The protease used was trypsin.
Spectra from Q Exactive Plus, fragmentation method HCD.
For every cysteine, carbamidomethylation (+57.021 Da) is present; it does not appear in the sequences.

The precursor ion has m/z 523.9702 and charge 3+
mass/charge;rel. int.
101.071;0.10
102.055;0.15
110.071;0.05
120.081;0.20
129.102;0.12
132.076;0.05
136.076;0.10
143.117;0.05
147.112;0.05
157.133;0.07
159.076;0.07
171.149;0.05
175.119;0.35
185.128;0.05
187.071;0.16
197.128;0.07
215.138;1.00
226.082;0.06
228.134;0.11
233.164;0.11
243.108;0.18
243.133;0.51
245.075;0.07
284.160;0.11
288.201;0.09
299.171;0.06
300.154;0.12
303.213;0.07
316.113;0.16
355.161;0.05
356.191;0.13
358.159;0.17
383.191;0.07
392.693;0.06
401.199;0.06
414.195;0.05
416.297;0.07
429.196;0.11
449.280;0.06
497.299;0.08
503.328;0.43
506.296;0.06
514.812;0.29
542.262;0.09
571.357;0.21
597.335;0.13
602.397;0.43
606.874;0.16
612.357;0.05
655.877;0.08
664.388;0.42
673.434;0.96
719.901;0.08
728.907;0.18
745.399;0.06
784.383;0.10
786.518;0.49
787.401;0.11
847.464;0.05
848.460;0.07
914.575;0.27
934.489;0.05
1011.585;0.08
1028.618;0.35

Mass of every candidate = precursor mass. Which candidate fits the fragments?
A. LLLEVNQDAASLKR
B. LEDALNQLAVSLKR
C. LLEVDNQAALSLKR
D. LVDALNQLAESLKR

LEDALNQLAVSLKR, listed as B. For the b and y ions, the match counts are 5 for A, 18 for B, 5 for C and 5 for D.

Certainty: very high
Peak assignments:
m/z 101.071: imm. Q
m/z 102.055: imm. E
m/z 157.133: int. AL-CO
m/z 159.076: int. DA-CO
m/z 175.119: y1
m/z 185.128: int. AL
m/z 187.071: int. DA
m/z 215.138: a2
m/z 228.134: int. LN
m/z 243.108: int. NQ
m/z 243.133: b2
m/z 245.075: int. ED
m/z 299.171: int. ALN
m/z 300.154: int. DAL
m/z 303.213: y2
m/z 316.113: int. EDA
m/z 356.191: int. LNQ
m/z 358.159: b3
m/z 401.199: a4
m/z 414.195: int. DALN
m/z 416.297: y3
m/z 429.196: b4
m/z 449.280: y8-NH3^2+
m/z 503.328: y4
m/z 506.296: y9-NH3^2+
m/z 514.812: y9^2+
m/z 571.357: y10^2+
m/z 602.397: y5
m/z 606.874: y11^2+
m/z 655.877: y12-NH3^2+
m/z 664.388: y12^2+
m/z 673.434: y6
m/z 719.901: y13-H2O^2+
m/z 728.907: y13^2+
m/z 784.383: b7
m/z 786.518: y7
m/z 914.575: y8
m/z 1011.585: y9-NH3
m/z 1028.618: y9